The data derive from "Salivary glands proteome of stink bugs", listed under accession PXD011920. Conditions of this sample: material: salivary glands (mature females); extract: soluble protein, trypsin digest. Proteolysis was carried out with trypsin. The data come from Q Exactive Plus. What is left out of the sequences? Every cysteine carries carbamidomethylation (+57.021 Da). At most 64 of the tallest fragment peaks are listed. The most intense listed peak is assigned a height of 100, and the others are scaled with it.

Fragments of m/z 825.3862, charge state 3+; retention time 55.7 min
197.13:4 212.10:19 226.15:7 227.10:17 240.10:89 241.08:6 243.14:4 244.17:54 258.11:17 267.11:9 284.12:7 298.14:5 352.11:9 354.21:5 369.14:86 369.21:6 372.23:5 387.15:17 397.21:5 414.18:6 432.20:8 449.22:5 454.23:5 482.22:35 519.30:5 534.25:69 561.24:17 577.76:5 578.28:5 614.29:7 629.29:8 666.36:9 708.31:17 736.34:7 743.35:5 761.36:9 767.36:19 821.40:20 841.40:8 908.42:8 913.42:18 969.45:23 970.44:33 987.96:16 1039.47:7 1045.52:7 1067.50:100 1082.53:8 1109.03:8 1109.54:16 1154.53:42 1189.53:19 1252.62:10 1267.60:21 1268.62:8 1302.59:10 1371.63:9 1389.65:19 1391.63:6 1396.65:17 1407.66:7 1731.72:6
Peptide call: EQELFFFHELSPGSCFFQPK
Est. probability: 0.99
PTMs: only the fixed ones
Formula: C117H160N26O32S
Backbone bonds with an ion: 13 of 19
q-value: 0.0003
Order not fixed by the main ion series: E1-Q2, E9-L10, S14-C15, P19-K20
Fragment annotation: [(244.17, "y2"), (372.23, "y3"), (519.30, "y4"), (666.36, "y5"), (913.42, "y7"), (970.44, "y8"), (1067.50, "y9"), (534.25, "y9 2+"), (1154.53, "y10"), (577.76, "y10 2+"), (1396.65, "y12"), (767.36, "y13 2+"), (987.96, "y16 2+"), (1109.03, "y18 2+"), (258.11, "b2"), (387.15, "b3"), (1407.66, "b11"), (226.15, "y2-H2O"), (240.10, "b2-H2O"), (241.08, "b2-NH3"), (369.14, "b3-H2O"), (482.22, "b4-H2O"), (629.29, "b5-H2O"), (1189.53, "b9-H2O"), (1389.65, "b11-H2O"), (243.14, "int EL"), (267.11, "int HE"), (414.18, "int FHE"), (432.20, "int FFH"), (561.24, "int FFHE"), (1109.54, "y18 2+ M+1")]